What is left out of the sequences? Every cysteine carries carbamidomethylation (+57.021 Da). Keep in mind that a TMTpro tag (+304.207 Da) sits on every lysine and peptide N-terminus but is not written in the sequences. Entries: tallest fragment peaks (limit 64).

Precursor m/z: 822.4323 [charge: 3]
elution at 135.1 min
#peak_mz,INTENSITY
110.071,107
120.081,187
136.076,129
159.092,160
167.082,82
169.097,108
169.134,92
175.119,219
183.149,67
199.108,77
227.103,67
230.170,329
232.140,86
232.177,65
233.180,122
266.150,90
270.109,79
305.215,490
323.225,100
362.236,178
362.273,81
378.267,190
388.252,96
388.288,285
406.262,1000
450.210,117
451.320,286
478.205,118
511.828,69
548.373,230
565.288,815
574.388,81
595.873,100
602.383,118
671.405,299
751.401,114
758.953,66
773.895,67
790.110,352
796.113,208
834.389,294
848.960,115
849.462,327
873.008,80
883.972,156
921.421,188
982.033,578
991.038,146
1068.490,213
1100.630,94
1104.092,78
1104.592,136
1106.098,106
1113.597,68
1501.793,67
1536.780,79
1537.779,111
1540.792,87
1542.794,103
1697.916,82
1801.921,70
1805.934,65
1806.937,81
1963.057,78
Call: TPVS[Phospho]PVKFSPGDFWGR
Estimated probability: 99%
Alternatives: none in contention
Elemental formula: C100[13C]14H172N23[15N]4O31P
Calculated mass: 2464.2801 Da
Bonds covered: 9 of 15
Protein: Ribosomal protein S6 kinase beta-1 (RPS6KB1, P23443)
Location: 444-459
Taxon: Homo sapiens
Observed mass: 2464.275 Da
Residues the ladder does not order: P2-V3, P5-K7, P10-D12, F13-W14
Marked peaks: 120.081 F immonium; 159.092 W immonium; 175.119 y1; 232.140 y2; 270.109 int(PGD); 305.215 cleaved tag; 378.267 a1; 406.262 b1; 565.288 y4; 574.388 a3; 602.383 b3; 671.405 b4-98; 834.389 y7; 848.960 y12^2; 921.421 y8; 1068.490 y9

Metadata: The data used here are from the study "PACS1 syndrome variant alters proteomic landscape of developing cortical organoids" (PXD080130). The specimen is from Homo sapiens. Organoids were sonicated and digested with trypsin on S-Traps, then labelled in five TMTpro 16-plexes with a pooled reference channel. Peptides were split for high-pH reverse-phase fractionation (8 fractions) and Fe-NTA phosphopeptide enrichment (5 fractions), then analysed on an Orbitrap Fusion Lumos. Sample conditions: material: cortical organoids. Digest: trypsin. Measured on Orbitrap Fusion Lumos (HCD).